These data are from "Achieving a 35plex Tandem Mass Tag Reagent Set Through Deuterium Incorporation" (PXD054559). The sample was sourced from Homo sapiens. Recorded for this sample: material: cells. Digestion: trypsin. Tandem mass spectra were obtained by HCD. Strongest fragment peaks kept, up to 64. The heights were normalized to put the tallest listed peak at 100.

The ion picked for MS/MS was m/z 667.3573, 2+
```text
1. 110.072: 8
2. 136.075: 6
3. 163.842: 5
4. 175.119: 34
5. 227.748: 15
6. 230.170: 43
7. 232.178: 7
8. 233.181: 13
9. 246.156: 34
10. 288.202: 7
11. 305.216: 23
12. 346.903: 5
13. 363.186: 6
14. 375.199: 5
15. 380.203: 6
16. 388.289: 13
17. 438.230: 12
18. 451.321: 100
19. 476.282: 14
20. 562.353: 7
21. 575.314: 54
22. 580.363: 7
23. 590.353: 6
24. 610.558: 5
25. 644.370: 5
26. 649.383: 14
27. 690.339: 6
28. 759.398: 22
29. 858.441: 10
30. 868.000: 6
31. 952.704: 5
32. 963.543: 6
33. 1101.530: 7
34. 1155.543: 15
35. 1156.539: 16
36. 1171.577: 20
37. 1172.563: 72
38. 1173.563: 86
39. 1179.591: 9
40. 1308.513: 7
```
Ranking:
1. [TMTpro]-GNPADVTEAR (prob. 99%)
Mods: a TMTpro tag on the N-terminus
Calculated mass: 1332.6958 Da
Precursor mass error: +3.2 ppm
Intensity explained: 28%
Bonds covered: 6 of 9
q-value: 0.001
Protein: Phospholipid phosphatase 2 (PLPP2, O43688)
Residues: 152-161
Residues whose order the peaks leave open: G1-N2, P3-A4, V6-T7
Peak identities: 175.12 (y1); 246.16 (y2); 305.22 (tag ion); 375.20 (y3); 476.28 (b2); 575.31 (y5); 644.37 (b4); 690.34 (y6); 759.40 (b5); 858.44 (y8)